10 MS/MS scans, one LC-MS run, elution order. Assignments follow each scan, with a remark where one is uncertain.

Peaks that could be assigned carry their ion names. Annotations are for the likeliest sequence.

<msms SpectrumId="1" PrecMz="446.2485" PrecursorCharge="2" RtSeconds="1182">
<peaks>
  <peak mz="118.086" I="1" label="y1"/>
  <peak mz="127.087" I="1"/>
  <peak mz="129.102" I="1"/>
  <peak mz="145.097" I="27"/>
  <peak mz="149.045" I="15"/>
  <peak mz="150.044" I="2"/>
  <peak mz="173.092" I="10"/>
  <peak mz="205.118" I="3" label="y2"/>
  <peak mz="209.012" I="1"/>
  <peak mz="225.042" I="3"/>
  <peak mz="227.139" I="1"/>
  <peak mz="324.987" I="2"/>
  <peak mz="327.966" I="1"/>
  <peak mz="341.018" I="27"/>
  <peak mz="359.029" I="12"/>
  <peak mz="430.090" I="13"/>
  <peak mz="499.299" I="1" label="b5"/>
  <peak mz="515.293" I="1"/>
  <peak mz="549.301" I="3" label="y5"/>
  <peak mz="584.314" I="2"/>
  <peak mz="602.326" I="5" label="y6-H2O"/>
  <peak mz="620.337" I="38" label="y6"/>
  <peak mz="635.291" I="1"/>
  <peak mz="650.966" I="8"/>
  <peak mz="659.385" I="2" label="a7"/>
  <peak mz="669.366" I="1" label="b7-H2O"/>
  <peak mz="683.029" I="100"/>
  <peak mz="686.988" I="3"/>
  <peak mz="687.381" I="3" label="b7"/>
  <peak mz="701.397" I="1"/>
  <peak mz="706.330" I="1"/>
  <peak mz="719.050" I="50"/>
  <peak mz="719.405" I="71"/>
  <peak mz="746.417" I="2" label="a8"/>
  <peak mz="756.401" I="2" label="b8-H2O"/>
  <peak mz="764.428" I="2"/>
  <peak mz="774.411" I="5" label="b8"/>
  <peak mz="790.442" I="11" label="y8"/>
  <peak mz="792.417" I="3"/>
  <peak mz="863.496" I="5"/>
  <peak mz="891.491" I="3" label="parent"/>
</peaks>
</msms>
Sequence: TGLARSTSV
Probability: 0.98
Error: +0.3 ppm

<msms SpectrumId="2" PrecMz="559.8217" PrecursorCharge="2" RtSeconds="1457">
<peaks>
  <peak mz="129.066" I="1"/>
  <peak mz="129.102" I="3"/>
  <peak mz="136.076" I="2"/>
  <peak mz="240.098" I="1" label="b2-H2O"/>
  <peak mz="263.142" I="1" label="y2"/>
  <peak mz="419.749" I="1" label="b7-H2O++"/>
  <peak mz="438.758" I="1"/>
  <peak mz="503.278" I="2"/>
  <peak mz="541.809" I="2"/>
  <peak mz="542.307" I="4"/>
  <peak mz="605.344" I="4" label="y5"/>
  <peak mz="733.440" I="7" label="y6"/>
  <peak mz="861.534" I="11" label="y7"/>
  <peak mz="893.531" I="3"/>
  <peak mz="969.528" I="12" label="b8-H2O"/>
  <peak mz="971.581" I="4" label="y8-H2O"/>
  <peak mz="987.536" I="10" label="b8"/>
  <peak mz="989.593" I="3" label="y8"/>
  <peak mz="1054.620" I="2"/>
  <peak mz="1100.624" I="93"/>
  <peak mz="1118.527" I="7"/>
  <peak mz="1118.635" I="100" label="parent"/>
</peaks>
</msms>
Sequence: EQKKRVSMI
Probability: 0.99
Error: +1.0 ppm

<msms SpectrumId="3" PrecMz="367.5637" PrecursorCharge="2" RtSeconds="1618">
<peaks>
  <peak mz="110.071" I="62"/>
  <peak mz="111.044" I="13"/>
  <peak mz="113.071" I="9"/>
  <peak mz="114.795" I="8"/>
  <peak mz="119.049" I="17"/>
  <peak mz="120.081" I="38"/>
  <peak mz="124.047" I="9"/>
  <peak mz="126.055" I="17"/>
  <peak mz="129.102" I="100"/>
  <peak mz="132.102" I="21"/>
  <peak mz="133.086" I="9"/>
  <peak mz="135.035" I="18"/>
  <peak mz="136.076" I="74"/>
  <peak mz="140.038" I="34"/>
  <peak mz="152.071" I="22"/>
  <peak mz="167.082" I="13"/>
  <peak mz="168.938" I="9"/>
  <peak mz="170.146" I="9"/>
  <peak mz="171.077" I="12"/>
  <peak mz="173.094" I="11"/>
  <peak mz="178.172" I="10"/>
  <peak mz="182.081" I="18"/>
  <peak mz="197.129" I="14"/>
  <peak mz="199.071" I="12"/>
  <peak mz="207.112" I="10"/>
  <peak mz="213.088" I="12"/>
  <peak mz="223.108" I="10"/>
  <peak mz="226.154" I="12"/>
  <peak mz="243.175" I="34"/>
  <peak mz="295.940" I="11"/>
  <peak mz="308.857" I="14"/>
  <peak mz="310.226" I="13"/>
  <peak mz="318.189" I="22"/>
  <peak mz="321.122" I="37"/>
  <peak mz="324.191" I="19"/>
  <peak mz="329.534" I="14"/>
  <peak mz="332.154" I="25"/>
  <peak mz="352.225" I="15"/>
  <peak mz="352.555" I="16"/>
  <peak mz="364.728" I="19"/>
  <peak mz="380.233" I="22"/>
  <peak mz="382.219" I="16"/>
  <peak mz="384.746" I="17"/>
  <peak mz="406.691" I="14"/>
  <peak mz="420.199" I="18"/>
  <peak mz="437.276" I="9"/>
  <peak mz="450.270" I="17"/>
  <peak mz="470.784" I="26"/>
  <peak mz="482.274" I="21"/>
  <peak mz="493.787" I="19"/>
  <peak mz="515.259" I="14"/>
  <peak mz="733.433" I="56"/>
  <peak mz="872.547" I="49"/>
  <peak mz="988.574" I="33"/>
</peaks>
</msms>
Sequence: unassigned

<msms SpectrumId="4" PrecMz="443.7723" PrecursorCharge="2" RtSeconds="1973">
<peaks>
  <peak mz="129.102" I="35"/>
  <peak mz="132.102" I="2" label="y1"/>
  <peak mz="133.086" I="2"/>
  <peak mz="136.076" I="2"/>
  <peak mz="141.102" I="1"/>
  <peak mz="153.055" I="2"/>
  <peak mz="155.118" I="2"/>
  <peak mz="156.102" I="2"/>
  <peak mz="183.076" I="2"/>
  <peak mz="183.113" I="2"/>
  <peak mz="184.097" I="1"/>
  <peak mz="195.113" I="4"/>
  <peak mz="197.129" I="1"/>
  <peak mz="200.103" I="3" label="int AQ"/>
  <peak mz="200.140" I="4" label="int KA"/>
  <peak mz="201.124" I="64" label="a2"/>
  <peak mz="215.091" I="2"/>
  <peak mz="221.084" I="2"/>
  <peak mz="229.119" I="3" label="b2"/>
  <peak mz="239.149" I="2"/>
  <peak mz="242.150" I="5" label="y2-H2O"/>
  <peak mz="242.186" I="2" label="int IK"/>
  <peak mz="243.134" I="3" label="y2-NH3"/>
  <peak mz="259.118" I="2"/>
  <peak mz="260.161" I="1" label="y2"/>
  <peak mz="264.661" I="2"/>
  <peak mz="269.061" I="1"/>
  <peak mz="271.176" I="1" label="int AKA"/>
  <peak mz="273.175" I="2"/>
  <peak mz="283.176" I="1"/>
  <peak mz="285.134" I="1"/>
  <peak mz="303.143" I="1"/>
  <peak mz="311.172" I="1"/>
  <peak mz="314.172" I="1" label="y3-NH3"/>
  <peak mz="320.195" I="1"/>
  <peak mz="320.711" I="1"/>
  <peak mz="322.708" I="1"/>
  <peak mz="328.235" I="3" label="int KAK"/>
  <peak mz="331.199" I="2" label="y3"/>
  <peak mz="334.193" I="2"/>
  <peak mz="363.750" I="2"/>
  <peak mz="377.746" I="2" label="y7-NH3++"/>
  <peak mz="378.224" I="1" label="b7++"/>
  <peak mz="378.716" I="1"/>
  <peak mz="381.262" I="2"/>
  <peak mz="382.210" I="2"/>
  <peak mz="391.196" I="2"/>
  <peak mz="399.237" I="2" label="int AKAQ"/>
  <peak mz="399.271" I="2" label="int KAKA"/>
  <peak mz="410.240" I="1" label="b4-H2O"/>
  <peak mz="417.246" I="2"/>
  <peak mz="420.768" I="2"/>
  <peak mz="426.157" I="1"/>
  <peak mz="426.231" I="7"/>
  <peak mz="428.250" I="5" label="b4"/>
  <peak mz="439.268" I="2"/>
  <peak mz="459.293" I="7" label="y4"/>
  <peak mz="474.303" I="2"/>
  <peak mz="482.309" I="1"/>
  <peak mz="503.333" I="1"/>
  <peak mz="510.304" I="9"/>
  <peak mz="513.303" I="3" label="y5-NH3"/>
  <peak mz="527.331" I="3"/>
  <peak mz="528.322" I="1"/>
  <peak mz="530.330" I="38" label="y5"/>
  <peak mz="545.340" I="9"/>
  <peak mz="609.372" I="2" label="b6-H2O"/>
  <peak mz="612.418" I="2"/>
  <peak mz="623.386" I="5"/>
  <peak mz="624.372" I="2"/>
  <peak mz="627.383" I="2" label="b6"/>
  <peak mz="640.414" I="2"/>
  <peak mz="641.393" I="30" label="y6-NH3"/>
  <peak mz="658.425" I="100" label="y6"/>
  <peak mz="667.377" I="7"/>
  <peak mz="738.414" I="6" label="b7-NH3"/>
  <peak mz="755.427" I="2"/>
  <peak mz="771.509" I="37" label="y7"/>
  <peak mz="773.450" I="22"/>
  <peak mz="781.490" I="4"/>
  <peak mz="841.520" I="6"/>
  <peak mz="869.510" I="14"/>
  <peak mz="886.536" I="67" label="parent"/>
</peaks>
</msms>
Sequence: DIKAKAQL
Probability: 0.98
Error: +1.9 ppm

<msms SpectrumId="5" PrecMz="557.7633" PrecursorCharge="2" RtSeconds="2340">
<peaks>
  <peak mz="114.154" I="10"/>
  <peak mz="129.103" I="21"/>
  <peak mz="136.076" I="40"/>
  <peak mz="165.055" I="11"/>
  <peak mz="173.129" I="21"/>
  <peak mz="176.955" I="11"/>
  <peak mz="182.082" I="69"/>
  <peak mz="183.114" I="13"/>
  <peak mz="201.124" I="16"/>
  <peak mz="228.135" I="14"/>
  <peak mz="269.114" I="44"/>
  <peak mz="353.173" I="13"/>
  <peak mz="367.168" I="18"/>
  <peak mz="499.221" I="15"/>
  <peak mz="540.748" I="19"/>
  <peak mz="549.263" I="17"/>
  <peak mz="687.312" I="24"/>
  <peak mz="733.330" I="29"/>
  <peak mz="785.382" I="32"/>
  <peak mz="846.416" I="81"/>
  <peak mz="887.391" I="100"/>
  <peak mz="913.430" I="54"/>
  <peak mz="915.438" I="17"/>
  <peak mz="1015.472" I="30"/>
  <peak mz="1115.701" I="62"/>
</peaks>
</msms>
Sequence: none found

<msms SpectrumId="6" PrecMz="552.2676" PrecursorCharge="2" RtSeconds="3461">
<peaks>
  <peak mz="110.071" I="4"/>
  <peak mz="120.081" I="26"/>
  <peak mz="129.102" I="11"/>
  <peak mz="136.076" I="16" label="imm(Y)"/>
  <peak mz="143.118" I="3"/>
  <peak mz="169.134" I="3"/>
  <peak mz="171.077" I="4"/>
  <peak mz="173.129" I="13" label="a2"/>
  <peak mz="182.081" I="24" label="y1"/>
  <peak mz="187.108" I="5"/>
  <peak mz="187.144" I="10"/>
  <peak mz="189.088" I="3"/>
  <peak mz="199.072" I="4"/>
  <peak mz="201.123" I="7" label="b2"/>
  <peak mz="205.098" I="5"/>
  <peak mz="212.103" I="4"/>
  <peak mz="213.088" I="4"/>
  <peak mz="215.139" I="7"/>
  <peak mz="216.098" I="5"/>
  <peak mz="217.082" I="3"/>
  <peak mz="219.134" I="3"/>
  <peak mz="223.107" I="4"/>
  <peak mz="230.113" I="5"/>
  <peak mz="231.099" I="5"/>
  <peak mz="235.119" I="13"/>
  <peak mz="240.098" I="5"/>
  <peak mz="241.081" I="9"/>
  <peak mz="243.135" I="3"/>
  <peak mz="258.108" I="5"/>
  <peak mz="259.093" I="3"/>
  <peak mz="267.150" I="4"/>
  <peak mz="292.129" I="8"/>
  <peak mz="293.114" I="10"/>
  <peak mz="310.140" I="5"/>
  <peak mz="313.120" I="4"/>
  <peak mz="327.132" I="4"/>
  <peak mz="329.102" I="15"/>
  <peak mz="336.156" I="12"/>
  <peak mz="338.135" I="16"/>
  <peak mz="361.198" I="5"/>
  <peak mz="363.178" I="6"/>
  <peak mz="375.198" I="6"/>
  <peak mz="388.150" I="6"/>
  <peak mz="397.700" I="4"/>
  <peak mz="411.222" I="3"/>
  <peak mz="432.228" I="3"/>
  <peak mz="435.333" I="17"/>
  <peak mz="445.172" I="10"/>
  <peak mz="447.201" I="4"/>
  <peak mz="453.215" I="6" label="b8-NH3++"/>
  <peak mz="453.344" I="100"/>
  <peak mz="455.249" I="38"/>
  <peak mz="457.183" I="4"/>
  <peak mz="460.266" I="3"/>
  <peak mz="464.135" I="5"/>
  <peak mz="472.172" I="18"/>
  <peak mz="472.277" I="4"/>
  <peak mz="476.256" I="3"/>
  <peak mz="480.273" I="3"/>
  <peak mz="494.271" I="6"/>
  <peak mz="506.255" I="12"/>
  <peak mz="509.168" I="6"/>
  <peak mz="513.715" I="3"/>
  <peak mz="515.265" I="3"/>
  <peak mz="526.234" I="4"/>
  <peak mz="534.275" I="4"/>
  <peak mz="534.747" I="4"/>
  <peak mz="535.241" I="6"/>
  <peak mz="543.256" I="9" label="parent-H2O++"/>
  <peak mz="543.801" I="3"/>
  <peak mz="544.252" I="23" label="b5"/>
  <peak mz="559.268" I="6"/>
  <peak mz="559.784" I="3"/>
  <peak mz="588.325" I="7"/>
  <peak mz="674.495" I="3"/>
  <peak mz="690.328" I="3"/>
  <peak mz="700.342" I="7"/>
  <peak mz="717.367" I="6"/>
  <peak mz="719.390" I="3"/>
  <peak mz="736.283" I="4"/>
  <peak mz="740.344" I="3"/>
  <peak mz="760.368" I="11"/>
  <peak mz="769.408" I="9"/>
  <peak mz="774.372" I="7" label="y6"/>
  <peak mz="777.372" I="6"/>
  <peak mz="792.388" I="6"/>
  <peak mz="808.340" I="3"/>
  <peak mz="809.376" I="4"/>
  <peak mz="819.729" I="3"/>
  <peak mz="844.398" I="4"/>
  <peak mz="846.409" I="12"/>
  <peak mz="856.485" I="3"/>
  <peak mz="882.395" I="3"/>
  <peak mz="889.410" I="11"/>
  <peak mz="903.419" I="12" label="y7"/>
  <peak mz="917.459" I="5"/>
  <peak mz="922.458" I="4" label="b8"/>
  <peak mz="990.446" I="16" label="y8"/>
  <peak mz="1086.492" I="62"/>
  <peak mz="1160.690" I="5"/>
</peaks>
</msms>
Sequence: LSEDVKSYY
Probability: 0.70

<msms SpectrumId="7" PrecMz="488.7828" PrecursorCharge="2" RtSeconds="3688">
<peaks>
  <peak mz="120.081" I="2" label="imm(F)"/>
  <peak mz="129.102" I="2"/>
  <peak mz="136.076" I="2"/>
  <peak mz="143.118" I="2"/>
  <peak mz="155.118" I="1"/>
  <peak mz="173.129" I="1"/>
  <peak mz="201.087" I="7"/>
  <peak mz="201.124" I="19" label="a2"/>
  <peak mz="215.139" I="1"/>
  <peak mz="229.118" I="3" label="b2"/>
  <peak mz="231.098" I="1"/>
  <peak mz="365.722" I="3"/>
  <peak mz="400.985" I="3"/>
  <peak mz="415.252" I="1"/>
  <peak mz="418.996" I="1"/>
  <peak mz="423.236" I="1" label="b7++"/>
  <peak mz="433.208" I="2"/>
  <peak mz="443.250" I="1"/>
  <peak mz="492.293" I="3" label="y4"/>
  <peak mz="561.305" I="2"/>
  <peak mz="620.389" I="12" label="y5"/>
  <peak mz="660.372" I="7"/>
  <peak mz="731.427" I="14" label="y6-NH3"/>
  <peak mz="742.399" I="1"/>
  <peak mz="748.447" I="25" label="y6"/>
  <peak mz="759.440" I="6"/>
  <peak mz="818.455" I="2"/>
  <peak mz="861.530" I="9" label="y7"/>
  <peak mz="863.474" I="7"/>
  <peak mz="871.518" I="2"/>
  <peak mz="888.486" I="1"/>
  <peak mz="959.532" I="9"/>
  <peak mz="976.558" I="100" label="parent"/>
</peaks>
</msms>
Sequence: DIQKRFGL
Probability: 0.98
Error: +0.9 ppm

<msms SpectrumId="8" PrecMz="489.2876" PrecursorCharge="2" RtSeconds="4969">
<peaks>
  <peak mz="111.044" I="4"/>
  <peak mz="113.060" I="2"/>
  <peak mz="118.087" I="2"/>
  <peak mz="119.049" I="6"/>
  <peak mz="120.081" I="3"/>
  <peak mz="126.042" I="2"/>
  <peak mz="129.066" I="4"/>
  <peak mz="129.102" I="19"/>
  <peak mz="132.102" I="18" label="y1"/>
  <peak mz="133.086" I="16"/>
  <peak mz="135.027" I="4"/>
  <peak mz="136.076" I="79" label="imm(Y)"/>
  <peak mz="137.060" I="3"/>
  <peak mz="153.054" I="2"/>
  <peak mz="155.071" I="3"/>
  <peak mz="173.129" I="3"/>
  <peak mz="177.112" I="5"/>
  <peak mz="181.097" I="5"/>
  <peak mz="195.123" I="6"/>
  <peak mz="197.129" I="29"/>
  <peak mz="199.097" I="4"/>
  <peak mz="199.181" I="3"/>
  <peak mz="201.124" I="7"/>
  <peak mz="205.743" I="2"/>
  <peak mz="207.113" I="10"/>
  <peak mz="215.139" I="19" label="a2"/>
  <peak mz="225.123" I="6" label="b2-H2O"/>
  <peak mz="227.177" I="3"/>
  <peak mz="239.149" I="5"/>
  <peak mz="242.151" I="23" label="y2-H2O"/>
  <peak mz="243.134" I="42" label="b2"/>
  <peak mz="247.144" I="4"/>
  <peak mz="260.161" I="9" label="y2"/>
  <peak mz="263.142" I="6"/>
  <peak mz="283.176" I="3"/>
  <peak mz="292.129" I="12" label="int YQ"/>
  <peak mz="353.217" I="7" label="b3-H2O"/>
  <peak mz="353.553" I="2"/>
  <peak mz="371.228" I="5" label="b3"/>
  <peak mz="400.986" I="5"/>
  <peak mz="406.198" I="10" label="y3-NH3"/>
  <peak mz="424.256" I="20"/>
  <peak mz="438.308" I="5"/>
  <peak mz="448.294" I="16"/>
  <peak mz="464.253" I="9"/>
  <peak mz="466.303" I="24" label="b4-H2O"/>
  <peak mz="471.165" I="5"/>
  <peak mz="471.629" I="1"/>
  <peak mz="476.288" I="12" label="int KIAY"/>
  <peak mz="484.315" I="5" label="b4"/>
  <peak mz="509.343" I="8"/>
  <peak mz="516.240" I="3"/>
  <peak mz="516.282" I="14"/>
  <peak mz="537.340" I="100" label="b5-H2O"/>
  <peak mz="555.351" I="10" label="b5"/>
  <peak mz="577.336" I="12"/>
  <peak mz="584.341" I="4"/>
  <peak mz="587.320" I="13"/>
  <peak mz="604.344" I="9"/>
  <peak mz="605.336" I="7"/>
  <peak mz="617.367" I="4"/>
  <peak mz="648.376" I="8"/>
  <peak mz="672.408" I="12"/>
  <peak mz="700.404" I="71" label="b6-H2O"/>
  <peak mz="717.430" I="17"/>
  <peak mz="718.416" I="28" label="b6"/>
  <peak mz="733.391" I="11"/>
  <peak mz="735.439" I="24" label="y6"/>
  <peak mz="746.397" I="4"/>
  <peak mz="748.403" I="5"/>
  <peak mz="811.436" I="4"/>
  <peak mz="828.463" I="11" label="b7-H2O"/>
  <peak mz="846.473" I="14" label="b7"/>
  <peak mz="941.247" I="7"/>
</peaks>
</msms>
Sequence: ELKIAYQL
Probability: 0.90
Error: +1.3 ppm

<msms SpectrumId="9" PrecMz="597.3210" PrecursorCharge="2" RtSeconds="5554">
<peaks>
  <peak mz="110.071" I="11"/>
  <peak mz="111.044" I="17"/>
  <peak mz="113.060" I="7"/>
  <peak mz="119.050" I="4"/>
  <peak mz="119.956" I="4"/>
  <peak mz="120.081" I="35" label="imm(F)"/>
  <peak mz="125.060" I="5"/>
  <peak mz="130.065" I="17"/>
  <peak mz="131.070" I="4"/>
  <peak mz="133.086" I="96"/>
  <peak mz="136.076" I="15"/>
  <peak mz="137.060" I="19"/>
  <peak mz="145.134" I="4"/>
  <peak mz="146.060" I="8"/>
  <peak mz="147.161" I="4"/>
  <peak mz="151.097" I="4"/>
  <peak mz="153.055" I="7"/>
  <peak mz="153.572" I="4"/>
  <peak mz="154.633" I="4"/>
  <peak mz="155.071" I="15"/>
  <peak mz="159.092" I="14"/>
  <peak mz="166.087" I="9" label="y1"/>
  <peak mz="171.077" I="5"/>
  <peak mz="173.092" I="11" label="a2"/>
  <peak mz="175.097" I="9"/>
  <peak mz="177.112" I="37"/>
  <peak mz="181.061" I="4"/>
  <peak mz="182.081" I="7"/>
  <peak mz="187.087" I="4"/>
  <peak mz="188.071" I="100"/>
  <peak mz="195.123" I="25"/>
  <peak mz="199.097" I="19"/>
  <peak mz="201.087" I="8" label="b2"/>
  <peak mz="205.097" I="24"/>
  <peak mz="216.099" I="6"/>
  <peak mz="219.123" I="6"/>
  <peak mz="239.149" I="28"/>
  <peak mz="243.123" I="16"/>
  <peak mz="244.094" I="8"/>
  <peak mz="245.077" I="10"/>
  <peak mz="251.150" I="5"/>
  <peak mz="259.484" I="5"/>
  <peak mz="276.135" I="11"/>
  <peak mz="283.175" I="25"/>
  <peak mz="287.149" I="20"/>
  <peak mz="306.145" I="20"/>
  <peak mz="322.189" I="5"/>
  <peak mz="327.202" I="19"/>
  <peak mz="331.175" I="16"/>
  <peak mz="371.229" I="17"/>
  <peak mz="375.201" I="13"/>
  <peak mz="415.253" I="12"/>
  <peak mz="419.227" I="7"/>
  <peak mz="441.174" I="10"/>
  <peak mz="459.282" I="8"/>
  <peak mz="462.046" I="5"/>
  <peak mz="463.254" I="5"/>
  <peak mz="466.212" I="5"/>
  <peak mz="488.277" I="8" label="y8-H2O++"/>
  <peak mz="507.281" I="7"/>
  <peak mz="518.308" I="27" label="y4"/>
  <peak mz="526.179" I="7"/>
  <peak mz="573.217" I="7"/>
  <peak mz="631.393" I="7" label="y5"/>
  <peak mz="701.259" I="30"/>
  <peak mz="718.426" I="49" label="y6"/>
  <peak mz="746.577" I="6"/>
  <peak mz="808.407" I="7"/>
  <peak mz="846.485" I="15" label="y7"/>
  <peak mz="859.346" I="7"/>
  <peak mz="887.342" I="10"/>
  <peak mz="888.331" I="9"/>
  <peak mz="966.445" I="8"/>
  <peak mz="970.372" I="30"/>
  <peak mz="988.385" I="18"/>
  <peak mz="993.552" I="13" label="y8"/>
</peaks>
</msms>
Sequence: AEFQSIPRVF
Probability: 0.98
Error: +2.8 ppm
Another precursor seems to contribute: SESHMEWTW (2+), giving y1 205.097, y2 306.145, b4 441.174, b6 701.259, b7 887.342, b8 988.385

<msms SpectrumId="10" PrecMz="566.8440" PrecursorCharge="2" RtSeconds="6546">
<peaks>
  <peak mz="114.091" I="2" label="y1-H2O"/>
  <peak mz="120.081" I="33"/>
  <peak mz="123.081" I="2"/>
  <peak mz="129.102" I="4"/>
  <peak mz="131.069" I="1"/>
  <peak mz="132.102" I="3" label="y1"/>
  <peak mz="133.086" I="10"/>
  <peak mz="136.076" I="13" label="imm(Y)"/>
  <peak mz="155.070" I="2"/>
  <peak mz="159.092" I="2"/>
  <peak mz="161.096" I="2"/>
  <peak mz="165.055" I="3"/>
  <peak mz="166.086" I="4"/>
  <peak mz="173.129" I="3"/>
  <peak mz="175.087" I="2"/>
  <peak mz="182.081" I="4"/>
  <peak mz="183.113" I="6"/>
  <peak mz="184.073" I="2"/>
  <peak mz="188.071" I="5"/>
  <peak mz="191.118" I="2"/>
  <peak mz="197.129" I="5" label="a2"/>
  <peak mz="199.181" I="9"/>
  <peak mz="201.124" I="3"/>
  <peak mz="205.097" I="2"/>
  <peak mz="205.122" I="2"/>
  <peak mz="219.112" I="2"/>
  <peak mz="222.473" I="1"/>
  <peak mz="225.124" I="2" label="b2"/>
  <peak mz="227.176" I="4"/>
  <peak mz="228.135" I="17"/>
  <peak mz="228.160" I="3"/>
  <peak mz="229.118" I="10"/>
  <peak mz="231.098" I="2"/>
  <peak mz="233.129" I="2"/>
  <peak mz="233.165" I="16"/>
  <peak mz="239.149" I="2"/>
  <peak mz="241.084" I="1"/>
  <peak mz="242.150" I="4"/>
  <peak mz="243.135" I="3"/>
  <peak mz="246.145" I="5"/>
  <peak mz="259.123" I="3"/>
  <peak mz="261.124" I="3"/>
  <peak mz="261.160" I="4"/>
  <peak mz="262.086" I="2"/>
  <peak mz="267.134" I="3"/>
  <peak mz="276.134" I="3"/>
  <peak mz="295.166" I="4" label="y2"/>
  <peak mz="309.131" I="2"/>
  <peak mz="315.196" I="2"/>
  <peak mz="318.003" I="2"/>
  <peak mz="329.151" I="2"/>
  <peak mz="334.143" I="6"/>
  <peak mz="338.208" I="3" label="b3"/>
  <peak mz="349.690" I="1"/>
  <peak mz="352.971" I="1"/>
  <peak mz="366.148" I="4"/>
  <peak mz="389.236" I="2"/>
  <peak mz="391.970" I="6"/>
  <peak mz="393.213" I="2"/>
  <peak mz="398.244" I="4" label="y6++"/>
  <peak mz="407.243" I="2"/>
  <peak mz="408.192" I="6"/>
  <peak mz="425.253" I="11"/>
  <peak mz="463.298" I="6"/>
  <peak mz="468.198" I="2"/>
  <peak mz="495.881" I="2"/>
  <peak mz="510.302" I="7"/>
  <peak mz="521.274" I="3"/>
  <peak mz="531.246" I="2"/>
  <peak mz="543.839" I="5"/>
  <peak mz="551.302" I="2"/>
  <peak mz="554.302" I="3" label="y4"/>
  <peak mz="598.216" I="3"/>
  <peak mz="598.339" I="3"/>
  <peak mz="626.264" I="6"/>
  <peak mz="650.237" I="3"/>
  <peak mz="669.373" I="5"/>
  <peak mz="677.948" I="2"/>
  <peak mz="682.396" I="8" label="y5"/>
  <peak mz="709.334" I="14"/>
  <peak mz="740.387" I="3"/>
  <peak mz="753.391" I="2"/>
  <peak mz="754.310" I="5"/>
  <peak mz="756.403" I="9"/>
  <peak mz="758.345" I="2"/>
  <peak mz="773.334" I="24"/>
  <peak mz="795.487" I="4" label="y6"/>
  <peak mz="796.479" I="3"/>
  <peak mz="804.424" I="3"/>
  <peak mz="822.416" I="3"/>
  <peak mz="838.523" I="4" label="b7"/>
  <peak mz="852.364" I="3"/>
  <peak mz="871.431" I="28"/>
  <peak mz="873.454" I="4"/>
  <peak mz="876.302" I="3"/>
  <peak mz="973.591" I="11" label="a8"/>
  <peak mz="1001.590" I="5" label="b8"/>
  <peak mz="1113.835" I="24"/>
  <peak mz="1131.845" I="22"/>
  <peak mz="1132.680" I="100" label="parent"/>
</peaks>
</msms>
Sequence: (-17.03)-QLLLKKMYL
Probability: 0.90
Error: +0.8 ppm

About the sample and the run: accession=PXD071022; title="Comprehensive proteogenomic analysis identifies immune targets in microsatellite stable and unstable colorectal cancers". Biological source: Homo sapiens. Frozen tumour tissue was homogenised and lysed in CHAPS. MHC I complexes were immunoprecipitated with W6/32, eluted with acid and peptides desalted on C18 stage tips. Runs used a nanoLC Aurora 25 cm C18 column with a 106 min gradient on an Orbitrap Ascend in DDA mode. Sample conditions: material: primary tumor tissue (colon); clinical group: colorectal signet ring cell carcinoma; extract: HLA class I peptides (W6/32 immunoprecipitation). A protease was not used on the sample before the peptides were measured. The instrument in this experiment was Orbitrap Ascend.